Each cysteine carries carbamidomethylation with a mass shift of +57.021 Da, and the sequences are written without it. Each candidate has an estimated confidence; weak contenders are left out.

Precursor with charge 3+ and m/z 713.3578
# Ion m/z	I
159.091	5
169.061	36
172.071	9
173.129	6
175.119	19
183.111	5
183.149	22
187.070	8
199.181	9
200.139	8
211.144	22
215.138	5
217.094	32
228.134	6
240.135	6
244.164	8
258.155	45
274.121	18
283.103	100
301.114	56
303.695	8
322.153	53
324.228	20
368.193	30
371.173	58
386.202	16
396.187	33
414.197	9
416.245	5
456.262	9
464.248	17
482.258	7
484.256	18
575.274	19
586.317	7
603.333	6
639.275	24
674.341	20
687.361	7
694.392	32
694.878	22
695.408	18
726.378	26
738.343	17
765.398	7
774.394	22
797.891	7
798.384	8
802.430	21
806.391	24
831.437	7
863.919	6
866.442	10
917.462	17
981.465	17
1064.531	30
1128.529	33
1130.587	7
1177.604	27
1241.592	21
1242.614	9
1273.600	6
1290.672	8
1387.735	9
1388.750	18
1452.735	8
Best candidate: EGNLICPILFDKVTTDM(+15.99)R - very high
Modifications: oxidation on M17; Formula: C92H152N24O30S2; Calculated mass: 2137.0548 Da; Precursor error: -1.5 ppm; Bond coverage: 12 of 17; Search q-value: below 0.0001; Source protein: NADP-dependent glyceraldehyde-3-phosphate dehydrogenase (gapN, Q59931); Species: Streptococcus mutans; Measured neutral mass: 2137.052 Da
Annotated peaks: b2-H2O (169.061) | y1 (175.119) | b2 (187.070) | y2-CH4SO (258.155) | b3-H2O (283.103) | b3 (301.114) | y2 (322.153) | PIL internal (324.228) | ICP internal (371.173) | a4 (386.202) | b4-H2O (396.187) | b4 (414.197) | LICP internal (484.256) | y5-CH4SO (575.274) | PILFD internal (586.317) | y5 (639.275) | y6-CH4SO (674.341) | y12(2+) (726.378) | y6 (738.343) | y13-CH4SO(2+) (774.394) | y13-NH3(2+) (797.891) | y13(2+) (806.391) | y7 (866.442) | y8-CH4SO (917.462) | y8 (981.465) | y9-CH4SO (1064.531) | y9 (1128.529)

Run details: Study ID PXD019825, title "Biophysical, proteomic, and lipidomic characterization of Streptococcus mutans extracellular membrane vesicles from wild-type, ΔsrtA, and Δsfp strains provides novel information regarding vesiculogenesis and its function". Material from Streptococcus mutans serotype C was analysed. Experimental condition: material: cytoplasmic membrane; medium: Terleckyj defined medium; genotype: srtA deletion. Digested with trypsin. The mass spectrometer used for acquisition was Q Exactive HF.